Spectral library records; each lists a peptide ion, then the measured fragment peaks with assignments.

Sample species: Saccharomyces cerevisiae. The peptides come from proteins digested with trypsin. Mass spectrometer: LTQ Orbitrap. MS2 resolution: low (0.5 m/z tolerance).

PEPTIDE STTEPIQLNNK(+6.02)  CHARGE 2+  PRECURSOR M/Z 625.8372
231.18 24
261.17 24
272.10 30 b3-H2O
375.38 65
383.28 53
401.16 136 b4-H2O
416.90 58 y7^2+
419.13 119 b4
480.50 25
481.43 30 y8^2+
494.40 90 y4
514.12 93
522.75 208
531.88 157 y9^2+
535.39 28
536.37 31
544.24 24
552.84 81
553.59 145
554.46 77
566.00 24
571.21 28
571.98 29
577.58 31
580.22 91
580.94 85
581.86 31
585.93 31
588.56 41
589.42 132
590.13 104
593.36 54
594.77 110
595.39 26
596.01 107
597.30 49
598.67 108
599.61 93
601.16 64
602.10 106
603.19 97
604.16 113
605.39 89
607.25 346
608.03 999
609.77 45
610.63 90
611.44 125 b6-H2O
612.74 177
613.89 179
614.97 69
616.23 241
616.87 218 precursor-H2O^2+
617.63 28
757.39 46 b7
805.58 24
815.28 25
831.88 121
832.54 692 y7
876.45 34
961.73 66 y8
990.61 26
1062.67 60 y9
1102.59 31
Confidence in the match: near certain